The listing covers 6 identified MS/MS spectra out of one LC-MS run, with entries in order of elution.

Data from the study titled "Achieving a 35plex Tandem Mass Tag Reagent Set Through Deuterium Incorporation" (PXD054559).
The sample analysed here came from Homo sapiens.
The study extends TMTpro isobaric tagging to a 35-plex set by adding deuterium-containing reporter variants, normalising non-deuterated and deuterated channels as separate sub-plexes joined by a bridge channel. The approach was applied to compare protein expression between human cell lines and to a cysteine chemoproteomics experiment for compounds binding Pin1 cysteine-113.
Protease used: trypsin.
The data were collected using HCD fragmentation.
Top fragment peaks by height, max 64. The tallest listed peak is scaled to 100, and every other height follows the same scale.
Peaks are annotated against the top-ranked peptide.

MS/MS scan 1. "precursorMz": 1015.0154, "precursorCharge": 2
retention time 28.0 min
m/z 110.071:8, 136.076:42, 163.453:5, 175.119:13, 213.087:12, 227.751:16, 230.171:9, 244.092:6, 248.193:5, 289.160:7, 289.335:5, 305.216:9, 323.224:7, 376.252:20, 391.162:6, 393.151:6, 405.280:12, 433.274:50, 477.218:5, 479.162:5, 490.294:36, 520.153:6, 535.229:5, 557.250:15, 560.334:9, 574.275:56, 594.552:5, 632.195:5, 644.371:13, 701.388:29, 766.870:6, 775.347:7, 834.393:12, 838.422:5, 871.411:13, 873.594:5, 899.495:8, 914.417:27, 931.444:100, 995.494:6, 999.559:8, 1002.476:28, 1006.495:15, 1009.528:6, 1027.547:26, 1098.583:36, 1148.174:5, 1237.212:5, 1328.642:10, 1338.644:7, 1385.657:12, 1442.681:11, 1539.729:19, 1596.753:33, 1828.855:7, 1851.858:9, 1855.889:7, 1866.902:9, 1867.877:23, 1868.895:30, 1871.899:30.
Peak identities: y1+ +R = 175.12, y2+ +N = 289.16, y4+ +GM = 477.22, y5+ +P = 574.28, y7+ +PY = 834.39, y8+ +P = 931.44, y9+ +A = 1002.48, y12+ +PTQ = 1328.64, y13+ +G = 1385.66, y14+ +G = 1442.68, y15+ +P = 1539.73, y16+ +G = 1596.75, b1+ +[TMTpro]-Q = 433.27, b2+ +G = 490.29, b4+ +PG = 644.37, b5+ +G = 701.39, b7+ +PT = 899.50, b8+ +Q = 1027.55, b9+ +A = 1098.58, y5-NH3+ = 557.25, y8-NH3+ = 914.42, b8-H2O+ = 1009.53, a1+ = 405.28, parent-NH3++ = 1006.50, imm. Y = 136.08, cleaved tag = 305.22
Assignment: [TMTpro]-QGPGGPTQAPPYPGMNR (confident)

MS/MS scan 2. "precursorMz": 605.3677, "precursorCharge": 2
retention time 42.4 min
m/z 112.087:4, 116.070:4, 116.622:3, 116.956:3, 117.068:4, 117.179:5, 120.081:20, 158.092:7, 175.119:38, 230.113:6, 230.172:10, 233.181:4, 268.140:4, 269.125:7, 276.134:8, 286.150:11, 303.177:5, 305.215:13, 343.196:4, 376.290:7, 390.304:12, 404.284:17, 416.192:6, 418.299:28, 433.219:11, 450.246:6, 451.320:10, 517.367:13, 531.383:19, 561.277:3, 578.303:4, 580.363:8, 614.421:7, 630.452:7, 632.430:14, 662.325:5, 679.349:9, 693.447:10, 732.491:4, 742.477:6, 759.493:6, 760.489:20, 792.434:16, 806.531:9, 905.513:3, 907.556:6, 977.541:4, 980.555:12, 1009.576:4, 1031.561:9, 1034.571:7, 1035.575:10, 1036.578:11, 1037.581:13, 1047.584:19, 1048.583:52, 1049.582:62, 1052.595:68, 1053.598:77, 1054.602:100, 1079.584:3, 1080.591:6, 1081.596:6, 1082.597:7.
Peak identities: y1+ +R = 175.12, y2+ +Q = 303.18, y3+ +F = 450.25, y4+ +Q = 578.30, y5+ +T = 679.35, y6+ +I = 792.43, b1+ +[TMTpro]-I = 418.30, b2+ +I = 531.38, b3+ +T = 632.43, b4+ +Q = 760.49, b5+ +F = 907.56, y1-NH3+ = 158.09, y2-NH3+ = 286.15, y3-NH3+ = 433.22, y4-NH3+ = 561.28, y5-NH3+ = 662.33, b3-H2O+ = 614.42, b4-H2O+ = 742.48, a1+ = 390.30, a4+ = 732.49, int. ITQ = 343.20, imm. R-NH3 = 112.09, imm. F = 120.08, cleaved tag = 305.22
Assignment: [TMTpro]-IITQFQR (confident)

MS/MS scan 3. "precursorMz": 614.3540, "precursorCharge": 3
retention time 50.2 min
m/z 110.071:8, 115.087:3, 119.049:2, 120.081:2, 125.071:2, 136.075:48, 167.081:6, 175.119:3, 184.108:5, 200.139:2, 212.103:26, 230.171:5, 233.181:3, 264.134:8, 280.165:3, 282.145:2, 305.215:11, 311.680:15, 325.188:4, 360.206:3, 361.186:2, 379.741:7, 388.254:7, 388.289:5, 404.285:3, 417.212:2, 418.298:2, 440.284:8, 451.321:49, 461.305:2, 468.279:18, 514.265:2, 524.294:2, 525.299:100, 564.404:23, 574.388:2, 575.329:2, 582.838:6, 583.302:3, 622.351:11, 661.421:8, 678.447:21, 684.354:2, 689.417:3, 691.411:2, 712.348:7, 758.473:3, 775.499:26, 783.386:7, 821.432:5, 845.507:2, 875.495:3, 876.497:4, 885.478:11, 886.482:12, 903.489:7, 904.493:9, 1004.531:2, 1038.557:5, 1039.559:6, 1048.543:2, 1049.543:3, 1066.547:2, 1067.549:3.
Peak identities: y1+ +K[TMTpro] = 451.32, y2+ +L = 564.40, y3+ +N = 678.45, y4+ +P = 775.50, y4++ = 388.25, b1+ +[TMTpro]-Y = 468.28, b2+ +G = 525.30, b3+ +P = 622.35, b6+ +PPS = 903.49, b7+ +Y = 1066.55, y3-NH3+ = 661.42, y4-NH3+ = 758.47, y4-NH3++ = 379.74, b6-H2O+ = 885.48, b7-H2O+ = 1048.54, a1+ = 440.28, a6+ = 875.50, a7+ = 1038.56, int. PN-CO = 184.11, int. PN = 212.10, int. PPS-H2O = 264.13, int. PPS = 282.15, int. PNL = 325.19, imm. Y = 136.08, cleaved tag = 305.22, b6-H2O+ iso1 = 886.48
Assignment: [TMTpro]-YGPPPSYPNLK[TMTpro] (confident)

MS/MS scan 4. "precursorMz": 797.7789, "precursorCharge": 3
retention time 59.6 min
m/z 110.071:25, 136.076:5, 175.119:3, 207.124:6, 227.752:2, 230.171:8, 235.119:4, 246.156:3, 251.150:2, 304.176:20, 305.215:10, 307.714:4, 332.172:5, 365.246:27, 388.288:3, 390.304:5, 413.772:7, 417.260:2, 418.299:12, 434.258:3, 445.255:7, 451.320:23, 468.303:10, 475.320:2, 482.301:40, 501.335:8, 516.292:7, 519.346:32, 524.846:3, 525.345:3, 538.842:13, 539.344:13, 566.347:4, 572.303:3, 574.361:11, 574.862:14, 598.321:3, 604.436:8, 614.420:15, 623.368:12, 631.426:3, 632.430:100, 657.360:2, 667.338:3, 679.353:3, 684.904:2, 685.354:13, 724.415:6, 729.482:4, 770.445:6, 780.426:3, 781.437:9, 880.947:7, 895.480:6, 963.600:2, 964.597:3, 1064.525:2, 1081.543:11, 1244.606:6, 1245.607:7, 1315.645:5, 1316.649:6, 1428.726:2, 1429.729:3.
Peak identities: y1+ +K[TMTpro] = 451.32, y2+ +D = 566.35, y3+ +G = 623.37, y4+ +T = 724.42, y5+ +G = 781.44, y6+ +N = 895.48, y8+ +GE = 1081.54, y9+ +Y = 1244.61, y10+ +A = 1315.65, y11+ +L = 1428.73, b1+ +[TMTpro]-I = 418.30, b2+ +T = 519.35, b3+ +I = 632.43, b4+ +P = 729.48, b6+ +PH = 963.60, b6++ = 482.30, b7++ +L = 538.84, b8++ +A = 574.36, y8-NH3+ = 1064.53, b2-H2O+ = 501.34, b3-H2O+ = 614.42, a1+ = 390.30, a3+ = 604.44, int. PH-CO = 207.12, int. PH = 235.12, int. HL = 251.15, int. PPH = 332.17, int. IPPH = 445.26, int. PPHLA = 516.29, int. PPHLAY = 679.35, imm. H = 110.07, imm. Y = 136.08, cleaved tag = 305.22, b7++ iso1 = 539.34, b8++ iso1 = 574.86, y9+ iso1 = 1245.61, y10+ iso1 = 1316.65, y11+ iso1 = 1429.73
Assignment: [TMTpro]-ITIPPHLAYGENGTGDK[TMTpro] (confident)

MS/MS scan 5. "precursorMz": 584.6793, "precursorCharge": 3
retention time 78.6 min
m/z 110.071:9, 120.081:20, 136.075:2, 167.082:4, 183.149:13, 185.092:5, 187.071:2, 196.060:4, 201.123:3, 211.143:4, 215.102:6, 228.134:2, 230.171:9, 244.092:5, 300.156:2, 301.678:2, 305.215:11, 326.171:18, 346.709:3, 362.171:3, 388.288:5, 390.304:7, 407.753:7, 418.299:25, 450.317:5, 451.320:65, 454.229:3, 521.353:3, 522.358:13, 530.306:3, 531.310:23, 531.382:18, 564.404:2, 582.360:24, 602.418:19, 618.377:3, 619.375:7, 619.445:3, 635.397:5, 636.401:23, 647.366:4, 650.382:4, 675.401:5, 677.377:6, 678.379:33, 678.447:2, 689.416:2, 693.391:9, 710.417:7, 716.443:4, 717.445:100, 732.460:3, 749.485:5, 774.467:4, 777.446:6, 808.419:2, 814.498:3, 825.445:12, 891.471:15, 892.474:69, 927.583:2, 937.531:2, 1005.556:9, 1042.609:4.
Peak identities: y1+ +K[TMTpro] = 451.32, y2+ +M = 582.36, y3+ +Q = 710.42, y4+ +D = 825.45, b1+ +[TMTpro]-I = 418.30, b2+ +L = 531.38, b3+ +A = 602.42, b4+ +D = 717.45, b5+ +P = 814.50, b6+ +L = 927.58, b7+ +D = 1042.61, y3-NH3+ = 693.39, y4-NH3+ = 808.42, a1+ = 390.30, int. PL-CO = 183.15, int. AD = 187.07, int. PL = 211.14, int. DQ = 244.09, int. LAD = 300.16, int. DPL = 326.17, int. PLDQ = 454.23, cleaved tag = 305.22
Assignment: [TMTpro]-ILADPLDQMK[TMTpro] (confident)

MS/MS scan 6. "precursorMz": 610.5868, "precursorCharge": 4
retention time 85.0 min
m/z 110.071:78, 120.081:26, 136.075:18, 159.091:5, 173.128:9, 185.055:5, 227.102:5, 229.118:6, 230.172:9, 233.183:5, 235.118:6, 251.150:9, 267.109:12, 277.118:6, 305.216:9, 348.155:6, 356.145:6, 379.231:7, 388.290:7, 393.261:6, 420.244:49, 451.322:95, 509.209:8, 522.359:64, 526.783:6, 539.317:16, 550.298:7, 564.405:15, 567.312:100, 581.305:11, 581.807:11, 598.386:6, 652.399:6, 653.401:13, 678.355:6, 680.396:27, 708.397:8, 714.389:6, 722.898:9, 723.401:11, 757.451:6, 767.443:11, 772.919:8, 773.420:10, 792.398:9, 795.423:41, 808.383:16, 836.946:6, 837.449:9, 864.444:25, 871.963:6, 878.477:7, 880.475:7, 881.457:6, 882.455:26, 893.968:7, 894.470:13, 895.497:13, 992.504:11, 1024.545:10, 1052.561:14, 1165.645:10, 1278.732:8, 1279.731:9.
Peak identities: y1+ +K[TMTpro] = 451.32, y2+ +A = 522.36, y3+ +M = 653.40, y4+ +N = 767.44, y5+ +Q = 895.50, y6+ +E = 1024.55, y7++ +H = 581.31, y10++ +GLL = 722.90, y13++ +DSL = 880.48, b1+ +[TMTpro]-D = 420.24, b2+ +F = 567.31, b3+ +I = 680.40, b4+ +D = 795.42, b5+ +S = 882.46, b7+ +LG = 1052.56, b8+ +L = 1165.65, b9+ +L = 1278.73, b10++ +H = 708.40, b11++ +E = 772.92, b12++ +Q = 836.95, b13++ +N = 893.97, y5-NH3+ = 878.48, y10-NH3++ = 714.39, y13-NH3++ = 871.96, b5-H2O+ = 864.44, a2+ = 539.32, a3+ = 652.40, int. ID = 229.12, int. LH = 251.15, int. HE = 267.11, int. HEQN = 509.21, imm. H = 110.07, imm. F = 120.08, cleaved tag = 305.22, y7++ iso1 = 581.81, y10++ iso1 = 723.40, b11++ iso1 = 773.42, b12++ iso1 = 837.45, b13++ iso1 = 894.47, b9+ iso1 = 1279.73
Assignment: [TMTpro]-DFIDSLGLLHEQNMAK[TMTpro] (confident)